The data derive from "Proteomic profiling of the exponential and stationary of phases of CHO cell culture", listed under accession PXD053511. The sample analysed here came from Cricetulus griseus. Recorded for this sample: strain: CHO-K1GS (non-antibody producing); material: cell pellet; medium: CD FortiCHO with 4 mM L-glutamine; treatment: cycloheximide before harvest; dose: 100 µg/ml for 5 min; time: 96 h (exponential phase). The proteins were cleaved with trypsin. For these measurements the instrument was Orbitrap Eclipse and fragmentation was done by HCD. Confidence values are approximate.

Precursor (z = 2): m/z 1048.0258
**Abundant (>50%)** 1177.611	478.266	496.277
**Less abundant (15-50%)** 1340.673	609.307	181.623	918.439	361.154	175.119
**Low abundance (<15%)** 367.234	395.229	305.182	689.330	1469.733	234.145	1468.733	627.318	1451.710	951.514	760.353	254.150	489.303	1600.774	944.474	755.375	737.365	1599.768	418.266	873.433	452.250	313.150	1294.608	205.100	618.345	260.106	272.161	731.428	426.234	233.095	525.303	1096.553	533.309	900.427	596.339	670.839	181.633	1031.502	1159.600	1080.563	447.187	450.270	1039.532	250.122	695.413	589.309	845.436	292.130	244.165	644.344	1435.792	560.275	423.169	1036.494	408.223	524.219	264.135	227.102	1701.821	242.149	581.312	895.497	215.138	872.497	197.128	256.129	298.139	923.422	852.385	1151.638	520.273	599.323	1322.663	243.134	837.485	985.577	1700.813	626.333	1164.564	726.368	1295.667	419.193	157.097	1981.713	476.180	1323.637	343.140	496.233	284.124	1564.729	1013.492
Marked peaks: {"234.145": "y2", "305.182": "y3", "418.266": "y4", "489.303": "y5", "618.345": "y6", "731.428": "y7", "951.514": "y9", "1080.563": "y10", "1177.611": "y11", "589.309": "y11^2+", "1340.673": "y12", "670.839": "y12^2+", "1468.733": "y13", "1599.768": "y14", "1700.813": "y15", "395.229": "b4", "496.277": "b5", "627.318": "b6", "755.375": "b7", "918.439": "b8", "1159.600": "y11-H2O", "1322.663": "y12-H2O", "1323.637": "y12-NH3", "1451.710": "y13-NH3", "264.135": "b3-H2O", "478.266": "b5-H2O", "609.307": "b6-H2O", "737.365": "b7-H2O", "900.427": "b8-H2O", "197.128": "a2", "254.150": "a3", "367.234": "a4", "599.323": "a6", "205.100": "int(TM-CO)", "215.138": "int(LT)", "227.102": "int(PE)", "233.095": "int(TM)", "243.134": "int(LE)", "260.106": "int(MQ)", "272.161": "int(GLT)", "284.124": "int(PEG)", "292.130": "int(QY)", "361.154": "int(TMQ)", "423.169": "int(MQY)", "447.187": "int(YPEG)", "524.219": "int(TMQY)", "560.275": "int(PEGYL)", "1469.733": "y13 isotope", "1600.774": "y14 isotope", "1701.821": "y15 isotope"}
Peptide: [Gln->pyro-Glu]-QLGLTMQYPEGYLEALASK, probability 0.99
Theoretical neutral mass: 2094.0343 Da | Mass error: +1.3 ppm | Explained intensity: 75% | Bonds covered: 13 of 18 | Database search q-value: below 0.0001 | Neutral mass: 2094.037 Da